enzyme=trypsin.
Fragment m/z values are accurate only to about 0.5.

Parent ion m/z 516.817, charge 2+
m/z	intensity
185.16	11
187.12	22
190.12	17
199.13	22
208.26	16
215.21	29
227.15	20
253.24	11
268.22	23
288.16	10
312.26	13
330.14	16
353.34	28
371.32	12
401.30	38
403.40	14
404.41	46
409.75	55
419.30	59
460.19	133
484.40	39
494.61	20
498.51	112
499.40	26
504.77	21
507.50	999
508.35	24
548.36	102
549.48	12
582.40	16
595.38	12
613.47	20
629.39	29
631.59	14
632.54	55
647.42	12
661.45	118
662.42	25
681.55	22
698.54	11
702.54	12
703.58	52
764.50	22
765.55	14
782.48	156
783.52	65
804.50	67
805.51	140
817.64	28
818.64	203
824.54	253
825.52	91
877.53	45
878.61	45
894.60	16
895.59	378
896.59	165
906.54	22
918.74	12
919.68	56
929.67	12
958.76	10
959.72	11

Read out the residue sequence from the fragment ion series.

Precursor m/z 516.817 at 2+ works out to 1031.619 Da neutral mass.

Start at 19.018 (water plus a proton) and follow the y series from the C-terminus:
y(n) 268.22: +249.20 = a gap (residues unknown)
y(n) 404.41: +136.19 = a gap (residues unknown)
y(n) 632.54: +228.13 = tentatively D + L/I, or E + V, or M + P, or N + N, order unknown
y(n) 703.58: +71.04 = A
y(n) 818.64: +115.06 = D
y(n) 919.68: +101.04 = T
Taking the last y ion from MH+ leaves 112.95 = L/I

b series | from N-terminus | start H+ (1.007):
b2 215.21: +214.20 = tentatively D + V, or L/I + T, order unknown
b(n) 401.30: +186.09 = tentatively W, or A + D, or E + G, or S + V, order unknown
b(n) 629.39: +228.09 = tentatively D + L/I, or E + V, or M + P, or N + N, order unknown
b(n) 878.61: +249.22 = a gap (residues unknown)
From the last b ion to the whole peptide (MH+, less water): 136.01 = a gap (residues unknown)

Between the cleavages of b 878.61 and y 268.22, by the precursor mass: 113.20 = L/I

Sequence with mass gaps: LTDA<228.09><136.19>L<136.01>. Any L could be I.

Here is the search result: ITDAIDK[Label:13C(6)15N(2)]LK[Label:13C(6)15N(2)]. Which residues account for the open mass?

ID weighs 228.111, for the gap of 228.09.
K[Label:13C(6)15N(2)] weighs 136.109, for the gap of 136.19.
K[Label:13C(6)15N(2)] weighs 136.109, for the gap of 136.01.
The whole peptide comes to 1031.620 Da, against 1031.619 measured.

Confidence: 99%
Peak annotations: 215.21 (b(2)), 268.22 (y(2)), 401.30 (b(4)), 404.41 (y(3)), 460.19 (y(8) 2+), 507.50 (parent-H2O 2+), 629.39 (b(6)), 632.54 (y(5)), 703.58 (y(6)), 818.64 (y(7)), 878.61 (b(8)), 919.68 (y(8))